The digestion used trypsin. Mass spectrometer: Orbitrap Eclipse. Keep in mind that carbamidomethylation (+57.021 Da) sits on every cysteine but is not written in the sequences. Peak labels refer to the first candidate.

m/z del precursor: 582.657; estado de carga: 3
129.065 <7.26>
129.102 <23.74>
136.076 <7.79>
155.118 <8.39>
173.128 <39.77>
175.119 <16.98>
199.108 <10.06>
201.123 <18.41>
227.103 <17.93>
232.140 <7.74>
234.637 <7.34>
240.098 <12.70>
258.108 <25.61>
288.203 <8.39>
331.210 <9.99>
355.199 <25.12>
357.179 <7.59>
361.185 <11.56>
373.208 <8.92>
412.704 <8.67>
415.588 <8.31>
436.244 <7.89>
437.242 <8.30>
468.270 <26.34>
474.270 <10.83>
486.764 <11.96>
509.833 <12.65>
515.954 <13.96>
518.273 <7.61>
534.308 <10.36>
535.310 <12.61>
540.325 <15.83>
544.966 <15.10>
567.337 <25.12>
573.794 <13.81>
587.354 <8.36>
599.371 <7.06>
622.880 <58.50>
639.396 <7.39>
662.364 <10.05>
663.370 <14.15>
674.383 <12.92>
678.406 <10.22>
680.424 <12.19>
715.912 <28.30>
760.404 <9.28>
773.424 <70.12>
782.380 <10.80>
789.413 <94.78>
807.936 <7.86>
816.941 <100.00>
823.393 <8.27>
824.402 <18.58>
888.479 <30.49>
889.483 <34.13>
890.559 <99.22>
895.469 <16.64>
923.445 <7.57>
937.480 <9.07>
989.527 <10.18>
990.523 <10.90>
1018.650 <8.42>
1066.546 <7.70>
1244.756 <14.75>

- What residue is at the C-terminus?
  The residue is arginine (R).

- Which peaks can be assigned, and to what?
  y1 175.119; y2 232.140; y3 331.210; y4 468.270; y4^2 234.637; y5 567.337; y6 680.424; y8 890.559; y9 1018.650; y9^2 509.833; y11 1244.756; y11^2 622.880; y13^2 715.912; y14^2 773.424; y14^3 515.954; y15^2 816.941; y15^3 544.966; b2 201.123; b10 1066.546; y15-H2O^2 807.936; a2 173.128; int EP-CO 199.108; int EP 227.103; int PEK 355.199

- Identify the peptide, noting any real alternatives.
  LSN(deam)GEPEKPLIVHVGR (confidence 99%)